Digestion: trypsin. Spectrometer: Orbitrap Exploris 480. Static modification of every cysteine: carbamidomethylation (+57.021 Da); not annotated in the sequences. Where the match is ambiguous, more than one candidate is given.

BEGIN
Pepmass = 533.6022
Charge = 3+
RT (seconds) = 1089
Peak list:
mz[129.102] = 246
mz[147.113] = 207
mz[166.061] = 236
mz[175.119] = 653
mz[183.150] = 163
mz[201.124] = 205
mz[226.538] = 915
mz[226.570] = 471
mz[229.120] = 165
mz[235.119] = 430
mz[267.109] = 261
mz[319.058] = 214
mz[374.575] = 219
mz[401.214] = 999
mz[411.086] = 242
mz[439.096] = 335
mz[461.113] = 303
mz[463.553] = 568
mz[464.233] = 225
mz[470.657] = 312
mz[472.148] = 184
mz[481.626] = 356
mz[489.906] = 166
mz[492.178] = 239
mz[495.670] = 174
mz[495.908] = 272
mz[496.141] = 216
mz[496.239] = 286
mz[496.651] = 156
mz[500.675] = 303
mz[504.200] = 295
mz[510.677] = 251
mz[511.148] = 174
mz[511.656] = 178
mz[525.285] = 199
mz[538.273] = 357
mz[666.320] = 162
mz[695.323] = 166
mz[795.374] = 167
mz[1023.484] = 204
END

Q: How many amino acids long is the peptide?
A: Number of residues: 13.

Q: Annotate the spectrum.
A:
175.12  y1
183.15  a2
401.21  y3
463.55  y11^3
495.91  y12^3
496.24  y12^3 iso1
538.27  y4
795.37  y6
1023.48  y8

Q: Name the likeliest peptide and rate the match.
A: IPHEVEVEQHPER (firm)